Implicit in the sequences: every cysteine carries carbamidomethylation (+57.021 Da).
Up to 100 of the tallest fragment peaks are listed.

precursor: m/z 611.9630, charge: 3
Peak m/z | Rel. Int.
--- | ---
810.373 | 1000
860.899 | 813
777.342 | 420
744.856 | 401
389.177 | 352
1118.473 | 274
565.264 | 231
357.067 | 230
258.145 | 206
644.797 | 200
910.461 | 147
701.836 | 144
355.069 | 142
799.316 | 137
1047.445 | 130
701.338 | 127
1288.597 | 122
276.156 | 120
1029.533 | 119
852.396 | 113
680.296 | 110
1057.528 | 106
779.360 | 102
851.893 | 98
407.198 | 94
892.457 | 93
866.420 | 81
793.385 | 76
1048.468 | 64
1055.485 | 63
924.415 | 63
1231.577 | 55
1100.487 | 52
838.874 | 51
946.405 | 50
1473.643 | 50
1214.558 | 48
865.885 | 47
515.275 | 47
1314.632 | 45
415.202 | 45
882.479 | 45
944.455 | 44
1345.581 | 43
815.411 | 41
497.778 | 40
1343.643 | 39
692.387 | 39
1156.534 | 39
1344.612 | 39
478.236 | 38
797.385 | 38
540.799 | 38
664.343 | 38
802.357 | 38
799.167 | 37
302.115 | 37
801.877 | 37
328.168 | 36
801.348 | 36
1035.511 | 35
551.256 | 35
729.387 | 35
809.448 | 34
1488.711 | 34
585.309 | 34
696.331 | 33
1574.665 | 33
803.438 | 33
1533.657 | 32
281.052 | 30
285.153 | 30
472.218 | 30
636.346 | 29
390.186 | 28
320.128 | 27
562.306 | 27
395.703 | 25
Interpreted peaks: no assignments
Candidate sequences: no peptide assigned

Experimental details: The specimen is from Myxococcus xanthus. The sample: material: cells; treatment: biotin 100 µM and cephalexin 35 µg/ml; time: 4 h; medium: 1% CTT liquid medium; extract: streptavidin enrichment of biotinylated proteins, on-bead tryptic digest. Proteolytic enzyme: trypsin. Instrument used: Orbitrap Exploris 480. Fragmentation used: HCD.